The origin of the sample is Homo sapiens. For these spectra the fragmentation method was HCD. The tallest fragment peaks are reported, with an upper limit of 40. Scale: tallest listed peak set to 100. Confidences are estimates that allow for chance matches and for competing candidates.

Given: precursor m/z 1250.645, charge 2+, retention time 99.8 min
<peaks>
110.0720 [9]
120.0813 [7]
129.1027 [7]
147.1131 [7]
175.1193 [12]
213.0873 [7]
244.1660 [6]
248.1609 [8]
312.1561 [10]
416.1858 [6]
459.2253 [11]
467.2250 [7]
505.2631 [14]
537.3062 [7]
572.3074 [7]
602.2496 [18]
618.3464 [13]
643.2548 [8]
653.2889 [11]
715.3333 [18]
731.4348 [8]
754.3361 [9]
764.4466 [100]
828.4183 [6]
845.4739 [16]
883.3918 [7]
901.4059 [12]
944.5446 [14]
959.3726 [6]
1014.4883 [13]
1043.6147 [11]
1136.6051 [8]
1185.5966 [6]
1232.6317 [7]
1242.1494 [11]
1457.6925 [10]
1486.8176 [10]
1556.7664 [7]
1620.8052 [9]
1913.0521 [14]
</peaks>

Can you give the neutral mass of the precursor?
The expression (m/z − 1.00728) × 2 evaluates to 2499.275 Da.

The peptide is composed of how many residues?
The peptide is 22 residues long.

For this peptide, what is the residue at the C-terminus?
K = lysine.

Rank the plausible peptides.
IDTHGETFLSQEVVVNLLQETK
Match probability: 99%

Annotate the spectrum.
y7 = 845.4739, y8 = 944.5446, y4 = 505.2631, b9 = 1014.4883, y5 = 618.3464, b8 = 901.4059, y9 = 1043.6147, b6 = 653.2889, p-NH3 2+ = 1242.1494, b3-H2O = 312.1561, y13 = 1486.8176, b13 = 1457.6925, imm(H) = 110.0720, b7 = 754.3361, y6 = 731.4348, y20 2+ = 1136.6051, y2 = 248.1609, y1 = 147.1131, y1-H2O = 129.1027, b8-H2O = 883.3918, imm(F) = 120.0813, b4 = 467.2250, b14 = 1556.7664, b15 2+ = 828.4183, y21-NH3 2+ = 1185.5966

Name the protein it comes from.
Exocyst complex component 5 (EXOC5, O00471), residues 403 to 424.

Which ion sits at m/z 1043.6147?
The peak at m/z 1043.6147 comes from y9, that is, the last 9 residues (VVNLLQETK), charge 1+.

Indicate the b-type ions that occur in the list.
b4, b6, b7, b8, b9, b13, b14 and b15.